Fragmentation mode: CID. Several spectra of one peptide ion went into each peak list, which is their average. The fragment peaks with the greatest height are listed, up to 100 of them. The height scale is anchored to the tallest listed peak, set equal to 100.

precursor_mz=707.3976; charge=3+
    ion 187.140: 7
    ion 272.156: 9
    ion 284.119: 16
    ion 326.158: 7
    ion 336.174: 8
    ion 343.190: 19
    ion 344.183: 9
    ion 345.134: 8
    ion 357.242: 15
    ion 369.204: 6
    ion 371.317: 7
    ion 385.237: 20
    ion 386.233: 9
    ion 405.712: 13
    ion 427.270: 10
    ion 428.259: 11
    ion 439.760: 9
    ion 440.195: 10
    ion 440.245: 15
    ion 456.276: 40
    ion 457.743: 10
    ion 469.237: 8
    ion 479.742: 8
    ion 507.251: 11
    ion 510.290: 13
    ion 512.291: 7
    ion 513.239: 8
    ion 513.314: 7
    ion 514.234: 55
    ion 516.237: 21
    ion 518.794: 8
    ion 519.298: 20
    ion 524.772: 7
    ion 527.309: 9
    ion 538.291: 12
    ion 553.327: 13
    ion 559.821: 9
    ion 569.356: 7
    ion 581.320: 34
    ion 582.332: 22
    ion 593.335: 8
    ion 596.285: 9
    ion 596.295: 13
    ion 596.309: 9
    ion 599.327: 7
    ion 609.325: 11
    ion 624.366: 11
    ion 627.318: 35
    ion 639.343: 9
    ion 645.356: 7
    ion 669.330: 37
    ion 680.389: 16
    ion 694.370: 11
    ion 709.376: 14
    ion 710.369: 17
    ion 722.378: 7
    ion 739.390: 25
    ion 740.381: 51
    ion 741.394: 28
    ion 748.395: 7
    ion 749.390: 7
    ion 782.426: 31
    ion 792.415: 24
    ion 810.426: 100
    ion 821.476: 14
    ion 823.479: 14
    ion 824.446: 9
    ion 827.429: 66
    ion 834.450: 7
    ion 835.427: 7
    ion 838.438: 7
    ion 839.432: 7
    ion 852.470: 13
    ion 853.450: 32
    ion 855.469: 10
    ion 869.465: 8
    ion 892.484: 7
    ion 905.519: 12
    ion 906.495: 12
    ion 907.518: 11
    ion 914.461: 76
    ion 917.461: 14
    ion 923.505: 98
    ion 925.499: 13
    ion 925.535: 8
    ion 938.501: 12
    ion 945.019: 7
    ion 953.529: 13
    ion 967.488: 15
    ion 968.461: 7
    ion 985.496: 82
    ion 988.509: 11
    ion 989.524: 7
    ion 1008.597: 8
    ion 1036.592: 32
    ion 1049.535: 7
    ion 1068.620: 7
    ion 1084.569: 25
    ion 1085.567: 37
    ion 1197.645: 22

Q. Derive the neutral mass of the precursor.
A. 2119.171 Da, calculated as (m/z − 1.00728) × 3.

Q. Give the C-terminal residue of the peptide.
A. N (asparagine).

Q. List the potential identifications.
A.
- LTGLAPADAILVASSILHMLN (prob. 0.99)

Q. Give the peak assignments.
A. 514.234 [y_4], 627.318 [y_5], 827.429 [y_7], 914.461 [y_8], 457.743 [y_8(2+)], 985.496 [y_9], 1084.569 [y_10], 1197.645 [y_11], 599.327 [y_11(2+)], 953.529 [y_19(2+)], 272.156 [b_3], 385.237 [b_4], 456.276 [b_5], 553.327 [b_6], 624.366 [b_7], 739.390 [b_8], 810.426 [b_9], 923.505 [b_10], 1036.592 [b_11], 405.712 [y_7-NH3(2+)], 967.488 [y_9-H2O], 968.461 [y_9-NH3], 740.381 [y_14-NH3(2+)], 792.415 [b_9-H2O], 187.140 [a_2], 357.242 [a_4], 782.426 [a_9], 1008.597 [a_11], 284.119 [int. PAD], 343.190 [int. TGLA], 581.320 [int. PADAIL], 386.233 [b_4 M+1], 582.332 [int. PADAIL M+1]

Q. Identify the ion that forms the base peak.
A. For m/z 810.426, the assignment is b_9: the first 9 residues (LTGLAPADA), charge 1+.

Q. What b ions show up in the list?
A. b3, b4, b5, b6, b7, b8, b9, b10 and b11.